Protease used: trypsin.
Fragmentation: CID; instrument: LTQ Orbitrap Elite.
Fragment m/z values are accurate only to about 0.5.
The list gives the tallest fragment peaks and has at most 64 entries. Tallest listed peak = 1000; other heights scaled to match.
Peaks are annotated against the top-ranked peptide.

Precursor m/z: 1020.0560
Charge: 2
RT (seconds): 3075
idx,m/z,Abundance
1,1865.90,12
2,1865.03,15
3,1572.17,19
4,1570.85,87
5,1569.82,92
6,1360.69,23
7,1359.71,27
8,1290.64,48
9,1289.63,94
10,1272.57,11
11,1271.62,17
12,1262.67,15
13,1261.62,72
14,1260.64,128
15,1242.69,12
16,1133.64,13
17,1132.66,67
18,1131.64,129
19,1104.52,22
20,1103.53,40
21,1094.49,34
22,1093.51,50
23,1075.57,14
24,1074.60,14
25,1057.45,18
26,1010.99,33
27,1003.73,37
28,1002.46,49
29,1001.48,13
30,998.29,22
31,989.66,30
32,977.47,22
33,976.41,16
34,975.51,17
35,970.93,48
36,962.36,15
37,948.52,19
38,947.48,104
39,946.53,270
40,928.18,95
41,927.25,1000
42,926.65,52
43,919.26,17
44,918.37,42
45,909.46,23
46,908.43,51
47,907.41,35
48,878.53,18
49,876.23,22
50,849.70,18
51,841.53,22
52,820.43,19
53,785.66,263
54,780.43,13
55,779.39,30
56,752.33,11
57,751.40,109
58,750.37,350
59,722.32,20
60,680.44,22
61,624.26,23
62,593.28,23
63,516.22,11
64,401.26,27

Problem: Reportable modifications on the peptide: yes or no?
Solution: No modifications to list.

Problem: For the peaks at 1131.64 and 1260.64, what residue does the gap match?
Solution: The interval measures 129.00 and matches glutamate (E), residue mass 129.04.

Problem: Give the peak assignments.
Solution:
y3: 401.26
y6: 750.37
y8: 946.53
y10: 1131.64
y11: 1260.64
y12: 1359.71
y14: 1569.82
y14++: 785.66
y17++: 927.25
b8: 779.39
b9: 908.43
b11: 1093.51
b13: 1289.63
b18: 1865.03
b13-H2O: 1271.62
p-H2O++: 1010.99
b8 isotope: 780.43
b9 isotope: 909.46
b11 isotope: 1094.49
y10 isotope: 1132.66
b13 isotope: 1290.64
y12 isotope: 1360.69
y14 isotope: 1570.85
b18 isotope: 1865.90

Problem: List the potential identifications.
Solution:
1. VSPGEPLVEGQPVPHDILR	0.99

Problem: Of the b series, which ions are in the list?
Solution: b8, b9, b11, b13 and b18.

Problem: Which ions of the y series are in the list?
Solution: y3, y6, y8, y10, y11, y12, y14 and y17.

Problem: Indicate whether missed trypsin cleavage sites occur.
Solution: None were missed.

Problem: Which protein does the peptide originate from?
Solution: DNA-directed RNA polymerase subunit beta' (rpoC, A0A1E7YXM4), residues 1191 to 1209.